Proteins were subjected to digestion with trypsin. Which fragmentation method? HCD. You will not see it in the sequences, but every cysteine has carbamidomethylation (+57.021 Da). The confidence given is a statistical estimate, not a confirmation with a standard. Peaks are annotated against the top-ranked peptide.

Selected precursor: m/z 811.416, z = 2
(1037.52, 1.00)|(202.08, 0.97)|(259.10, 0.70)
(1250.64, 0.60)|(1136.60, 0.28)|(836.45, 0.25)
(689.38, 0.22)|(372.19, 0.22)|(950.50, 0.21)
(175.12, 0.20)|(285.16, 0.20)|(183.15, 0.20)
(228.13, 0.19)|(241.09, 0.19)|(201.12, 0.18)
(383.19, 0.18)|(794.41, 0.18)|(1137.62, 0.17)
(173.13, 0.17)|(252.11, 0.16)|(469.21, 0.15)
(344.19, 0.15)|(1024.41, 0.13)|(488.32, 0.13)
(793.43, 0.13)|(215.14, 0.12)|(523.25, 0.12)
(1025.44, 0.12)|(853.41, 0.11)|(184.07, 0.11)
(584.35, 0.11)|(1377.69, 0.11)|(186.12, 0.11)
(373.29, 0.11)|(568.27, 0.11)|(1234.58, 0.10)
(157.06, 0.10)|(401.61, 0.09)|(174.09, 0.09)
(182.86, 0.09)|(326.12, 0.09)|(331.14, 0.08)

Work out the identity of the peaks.
373.29 y3 +LLK
488.32 y4 +D
689.38 y6 +SN
836.45 y7 +F
950.50 y8 +N
1037.52 y9 +S
1136.60 y10 +V
1250.64 y11 +N
202.08 b2 +NS
259.10 b3 +G
372.19 b4 +I
184.07 b2-18
241.09 b3-18
469.21 b5-17
568.27 b6-17
174.09 a2
344.19 a4
228.13 int IN
285.16 int GIN

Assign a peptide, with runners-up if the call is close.
#1 NSGINVSNFSNDLLK (0.99)

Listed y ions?
y3, y4, y6, y7, y8, y9, y10 and y11.

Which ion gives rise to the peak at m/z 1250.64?
m/z 1250.64 is due to y11, that is, the last 11 residues (NVSNFSNDLLK), charge 1+.